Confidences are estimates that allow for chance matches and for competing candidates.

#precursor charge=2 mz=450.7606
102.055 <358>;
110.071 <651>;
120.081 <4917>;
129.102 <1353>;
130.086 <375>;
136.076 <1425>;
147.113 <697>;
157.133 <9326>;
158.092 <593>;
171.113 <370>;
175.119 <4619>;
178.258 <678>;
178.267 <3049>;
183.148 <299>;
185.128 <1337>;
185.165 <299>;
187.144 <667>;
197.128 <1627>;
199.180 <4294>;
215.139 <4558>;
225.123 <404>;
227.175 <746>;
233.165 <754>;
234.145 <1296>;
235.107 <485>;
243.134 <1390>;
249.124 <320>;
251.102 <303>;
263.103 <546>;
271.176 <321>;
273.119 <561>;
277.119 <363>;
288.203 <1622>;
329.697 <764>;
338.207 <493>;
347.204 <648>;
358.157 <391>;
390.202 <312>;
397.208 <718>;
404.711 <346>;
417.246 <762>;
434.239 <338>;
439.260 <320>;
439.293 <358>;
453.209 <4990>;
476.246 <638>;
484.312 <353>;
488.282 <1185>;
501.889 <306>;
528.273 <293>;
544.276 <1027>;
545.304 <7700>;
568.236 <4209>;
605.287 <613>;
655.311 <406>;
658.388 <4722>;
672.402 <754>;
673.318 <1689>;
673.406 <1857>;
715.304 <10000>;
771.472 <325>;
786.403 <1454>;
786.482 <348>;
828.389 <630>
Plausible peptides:
#1 ELLGAELR (99%)
Elemental formula: C39H69N11O13
Precursor mass error: -1.1 ppm
Backbone bonds with an ion: 7 of 7
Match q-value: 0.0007
Precursor neutral mass: 899.507 Da
Order not fixed by the main ion series: none
Fragment matches:
102.055 <358> a1;
110.071 <651> none;
120.081 <4917> none;
129.102 <1353> none;
130.086 <375> none;
136.076 <1425> none;
147.113 <697> none;
157.133 <9326> none;
158.092 <593> y1-NH3;
171.113 <370> none;
175.119 <4619> y1;
178.258 <678> none;
178.267 <3049> none;
183.148 <299> none;
185.128 <1337> none;
185.165 <299> none;
187.144 <667> none;
197.128 <1627> none;
199.180 <4294> none;
215.139 <4558> a2;
225.123 <404> b2-H2O;
227.175 <746> none;
233.165 <754> none;
234.145 <1296> none;
235.107 <485> none;
243.134 <1390> b2;
249.124 <320> none;
251.102 <303> none;
263.103 <546> none;
271.176 <321> y2-NH3;
273.119 <561> none;
277.119 <363> none;
288.203 <1622> y2;
329.697 <764> y6 2+;
338.207 <493> b3-H2O;
347.204 <648> none;
358.157 <391> none;
390.202 <312> none;
397.208 <718> none;
404.711 <346> none;
417.246 <762> y3;
434.239 <338> none;
439.260 <320> none;
439.293 <358> none;
453.209 <4990> none;
476.246 <638> none;
484.312 <353> none;
488.282 <1185> y4;
501.889 <306> none;
528.273 <293> y5-NH3;
544.276 <1027> none;
545.304 <7700> y5;
568.236 <4209> none;
605.287 <613> none;
655.311 <406> none;
658.388 <4722> y6;
672.402 <754> none;
673.318 <1689> none;
673.406 <1857> none;
715.304 <10000> none;
771.472 <325> y7;
786.403 <1454> none;
786.482 <348> none;
828.389 <630> none
Apparently also in the isolation window: ILEFYSK (2+, m/z 450.25): y1 (147.113) | b2 (227.175) | y2 (234.145) | y3 (397.208) | y4 (544.276) | y5 (673.318) | y6 (786.403)

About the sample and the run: The sample: organism: Papio (baboon). The peptides result from digestion with trypsin. MS/MS on Orbitrap Fusion Lumos, fragmentation by HCD.